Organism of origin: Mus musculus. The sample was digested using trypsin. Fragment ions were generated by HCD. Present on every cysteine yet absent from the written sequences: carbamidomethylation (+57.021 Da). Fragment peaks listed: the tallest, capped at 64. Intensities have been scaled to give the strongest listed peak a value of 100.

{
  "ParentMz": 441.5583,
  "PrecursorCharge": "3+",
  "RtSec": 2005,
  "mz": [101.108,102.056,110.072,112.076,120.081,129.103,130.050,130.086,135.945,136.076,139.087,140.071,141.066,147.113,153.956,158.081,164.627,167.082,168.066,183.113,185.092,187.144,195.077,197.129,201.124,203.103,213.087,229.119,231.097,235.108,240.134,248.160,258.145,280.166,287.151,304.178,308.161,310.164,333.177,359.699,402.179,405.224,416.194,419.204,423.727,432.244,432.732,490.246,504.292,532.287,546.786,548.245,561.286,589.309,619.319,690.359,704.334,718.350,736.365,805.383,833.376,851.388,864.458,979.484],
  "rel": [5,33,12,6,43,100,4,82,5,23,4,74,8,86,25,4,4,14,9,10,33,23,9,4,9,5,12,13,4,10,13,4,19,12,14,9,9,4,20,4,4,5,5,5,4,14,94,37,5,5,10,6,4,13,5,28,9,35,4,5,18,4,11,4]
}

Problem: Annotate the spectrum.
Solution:
147.113,y1+
333.177,y3+
432.244,y4+
561.286,y5+
864.458,y7+
432.732,y7++
979.484,y8+
490.246,y8++
546.786,y9++
231.097,b2+
129.103,y1-H2O+
130.086,y1-NH3+
258.145,y2-H2O+
423.727,y7-H2O++
213.087,b2-H2O+
102.056,a1+
203.103,a2+
201.124,internal LD-CO
229.119,internal LD
304.178,internal FR
419.204,internal DFR
532.287,internal LDFR
548.245,internal DFRE
101.108,imm(K)
120.081,imm(F)

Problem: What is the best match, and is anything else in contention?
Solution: ETLDFREVGEK
Estimated confidence: secure

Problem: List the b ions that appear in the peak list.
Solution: b2.